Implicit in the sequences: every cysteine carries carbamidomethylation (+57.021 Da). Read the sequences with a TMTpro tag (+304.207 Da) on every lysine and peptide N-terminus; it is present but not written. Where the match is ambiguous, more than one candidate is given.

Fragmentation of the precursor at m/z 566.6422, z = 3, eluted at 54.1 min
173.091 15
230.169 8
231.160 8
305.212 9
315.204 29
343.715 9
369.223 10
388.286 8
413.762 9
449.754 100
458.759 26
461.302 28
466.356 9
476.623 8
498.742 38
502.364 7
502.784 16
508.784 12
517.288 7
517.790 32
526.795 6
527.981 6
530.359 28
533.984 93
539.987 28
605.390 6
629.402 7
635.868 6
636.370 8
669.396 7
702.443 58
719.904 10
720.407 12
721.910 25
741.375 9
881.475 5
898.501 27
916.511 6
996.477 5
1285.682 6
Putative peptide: RVS[+79.9663]GPDPKPG (confidence 0.99)
Mods: phosphorylation on S3
Error: -6.5 ppm
Intensity explained: 59%
Order not fixed by the main ion series: V2-D6, P9-G10
Ion assignments: y2 173.091, y3 605.390, y4 702.443, b1++ 231.160, b6 996.477, b6++ 498.742, b3-H3PO4 629.402, b3-H3PO4++ 315.204, b4-H3PO4++ 343.715, b6-H3PO4 898.501, b6-H3PO4++ 449.754, p-H3PO4+++ 533.984, int. PK-CO 502.364, int. PK 530.359, intact tag 305.212

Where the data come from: Sample details: fraction: 6. Peptides were generated by digestion with trypsin. The fragments were produced by HCD.